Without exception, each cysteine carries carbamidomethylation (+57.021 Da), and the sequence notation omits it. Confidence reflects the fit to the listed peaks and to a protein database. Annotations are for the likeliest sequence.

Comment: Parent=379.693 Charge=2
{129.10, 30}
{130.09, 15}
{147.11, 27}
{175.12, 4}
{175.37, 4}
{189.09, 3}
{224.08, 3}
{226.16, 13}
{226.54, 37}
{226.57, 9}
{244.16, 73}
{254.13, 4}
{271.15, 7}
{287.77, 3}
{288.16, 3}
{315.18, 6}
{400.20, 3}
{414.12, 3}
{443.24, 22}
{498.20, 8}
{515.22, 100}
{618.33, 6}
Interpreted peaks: 147.11 = y1 +K | 244.16 = y2 +P | 515.22 = b6 | 129.10 = y1-H2O | 130.09 = y1-NH3 | 226.16 = y2-H2O | 498.20 = b6-NH3
Candidate sequences:
  ATNGGNPK	0.60
Measured neutral mass: 757.371 Da

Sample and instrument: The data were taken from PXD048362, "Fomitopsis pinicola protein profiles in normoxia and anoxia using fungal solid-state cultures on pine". Sample organism: Fomitopsis pinicola. Digestion of the proteins employed trypsin. The spectra were recorded on Orbitrap Exploris 480.